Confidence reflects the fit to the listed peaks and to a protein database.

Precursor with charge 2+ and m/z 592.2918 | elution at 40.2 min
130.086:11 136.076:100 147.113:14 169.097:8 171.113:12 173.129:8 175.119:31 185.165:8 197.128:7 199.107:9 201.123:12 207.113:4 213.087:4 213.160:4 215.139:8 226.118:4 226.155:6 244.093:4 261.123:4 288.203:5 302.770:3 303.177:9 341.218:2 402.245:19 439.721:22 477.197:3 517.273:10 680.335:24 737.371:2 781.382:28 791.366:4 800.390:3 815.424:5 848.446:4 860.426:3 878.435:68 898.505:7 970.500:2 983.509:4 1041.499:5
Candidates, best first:
- AAYPTYDVGAR (secure, 99%)
Theoretical neutral mass: 1182.5669 Da
Error: +1.8 ppm
Explained intensity: 71%
Backbone bonds with an ion: 8 of 10
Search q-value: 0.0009
Measured neutral mass: 1182.569 Da
Peaks accounted for:
175.12	y1
303.18	y3
402.25	y4
517.27	y5
680.34	y6
781.38	y7
878.44	y8
439.72	y8(2+)
1041.50	y9
860.43	y8-H2O
171.11	PT-CO internal
199.11	PT internal
261.12	YP internal
477.20	PTYD internal
136.08	immonium Y

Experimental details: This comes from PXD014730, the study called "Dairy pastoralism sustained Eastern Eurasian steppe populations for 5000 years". The sample: organism: Homo sapiens (ancient); material: dental calculus; extract: demineralized, SP3 protein extraction. The peptides come from proteins digested with trypsin. The mass spectrometer was Q Exactive.